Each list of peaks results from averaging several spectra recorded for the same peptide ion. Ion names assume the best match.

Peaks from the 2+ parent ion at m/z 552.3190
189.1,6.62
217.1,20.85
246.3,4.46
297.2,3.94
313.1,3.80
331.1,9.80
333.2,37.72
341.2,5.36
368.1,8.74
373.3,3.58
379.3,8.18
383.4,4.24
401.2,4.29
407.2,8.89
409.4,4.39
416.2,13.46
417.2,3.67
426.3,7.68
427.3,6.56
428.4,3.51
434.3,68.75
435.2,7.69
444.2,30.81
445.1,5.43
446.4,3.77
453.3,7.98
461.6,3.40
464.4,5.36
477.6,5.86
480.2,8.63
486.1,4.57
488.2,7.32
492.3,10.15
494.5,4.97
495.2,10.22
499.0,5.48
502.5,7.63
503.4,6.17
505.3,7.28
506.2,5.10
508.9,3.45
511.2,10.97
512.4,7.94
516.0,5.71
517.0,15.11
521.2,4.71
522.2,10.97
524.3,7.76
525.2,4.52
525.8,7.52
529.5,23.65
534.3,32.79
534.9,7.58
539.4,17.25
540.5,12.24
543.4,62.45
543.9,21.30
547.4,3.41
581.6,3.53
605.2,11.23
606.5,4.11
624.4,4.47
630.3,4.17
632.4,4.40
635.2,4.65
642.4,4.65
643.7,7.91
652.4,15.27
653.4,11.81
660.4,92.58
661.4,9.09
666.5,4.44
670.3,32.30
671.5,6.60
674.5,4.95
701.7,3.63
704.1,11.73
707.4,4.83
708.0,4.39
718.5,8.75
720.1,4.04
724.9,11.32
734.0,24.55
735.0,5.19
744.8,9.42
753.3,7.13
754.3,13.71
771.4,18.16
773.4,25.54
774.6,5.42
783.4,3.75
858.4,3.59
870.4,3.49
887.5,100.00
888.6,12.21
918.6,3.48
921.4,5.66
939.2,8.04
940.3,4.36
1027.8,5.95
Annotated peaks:
887.5 y8+
660.4 y6+
434.3 y4+
543.4 prec-H2O++
333.2 y3+
670.3 b6+
444.2 b4+
773.4 y7+
217.1 b2+
771.4 b7+
652.4 b6-H2O+
754.3 b7-NH3+
416.2 a4+ or y4-H2O+
888.6 y8+ isotope
331.1 b3+
661.4 y6+ isotope
435.2 y4+ isotope
753.3 b7-H2O+
189.1 a2+
445.1 b4+ isotope
774.6 y7+ isotope
246.3 y2+
313.1 b3-H2O+
858.4 b8+
547.4 y5+
Proposed peptide: SENLLLTSVK
Confidence: 99%
Alternative assignments: n/a
Mods: none
Elemental formula: C48H86N12O17
Bonds covered: 7 of 9
Residues whose order the peaks leave open: S1-E2, V9-K10

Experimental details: Organism: Schizosaccharomyces pombe. Frag. method: CID. Expect fragment mass errors of up to 0.5 m/z.